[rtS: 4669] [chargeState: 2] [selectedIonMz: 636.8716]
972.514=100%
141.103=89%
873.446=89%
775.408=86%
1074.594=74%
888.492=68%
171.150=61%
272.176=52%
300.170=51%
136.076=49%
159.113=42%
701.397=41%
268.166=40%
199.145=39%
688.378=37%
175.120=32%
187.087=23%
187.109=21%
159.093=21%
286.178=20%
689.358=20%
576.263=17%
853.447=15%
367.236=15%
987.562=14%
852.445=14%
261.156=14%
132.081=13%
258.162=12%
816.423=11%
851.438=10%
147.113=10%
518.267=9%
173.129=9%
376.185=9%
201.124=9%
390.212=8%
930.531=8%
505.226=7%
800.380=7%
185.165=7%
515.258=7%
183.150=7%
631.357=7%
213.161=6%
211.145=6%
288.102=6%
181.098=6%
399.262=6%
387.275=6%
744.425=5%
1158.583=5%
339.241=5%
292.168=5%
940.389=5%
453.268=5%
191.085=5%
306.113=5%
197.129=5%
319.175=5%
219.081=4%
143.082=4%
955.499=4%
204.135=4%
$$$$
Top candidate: VVSVLSGLQAGSR - good, 90%
Elemental formula: C54H97N17O18
Error: +7.0 ppm
Share of listed intensity explained: 37%
Backbone bonds with an ion: 10 of 12
Fragment assignments: [(175.12, "y1 +R"), (319.18, "y3 +GS"), (390.21, "y4 +A"), (518.27, "y5 +Q"), (631.36, "y6 +L"), (688.38, "y7 +G"), (775.41, "y8 +S"), (888.49, "y9 +L"), (987.56, "y10 +V"), (1074.59, "y11 +S"), (199.15, "b2 +VV"), (286.18, "b3 +S"), (268.17, "b3-H2O"), (367.24, "b4-H2O"), (171.15, "a2"), (399.26, "int. VSVL")]
Probably co-isolated: SVYKPILEYQLAEDGGK/3 at m/z 637.34, with y1 147.11, b2 187.11, y2 204.14, y3 261.16, y4 376.19, y5 505.23, y6 576.26, b8 930.53

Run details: Sample origin: Bombyx mori. Experimental condition: material: whole animal; time: pupa, day 3 post-pupation; stage: pupa. The enzyme used for digestion was trypsin. For these measurements the instrument was Orbitrap Exploris 480 and fragmentation was done by HCD.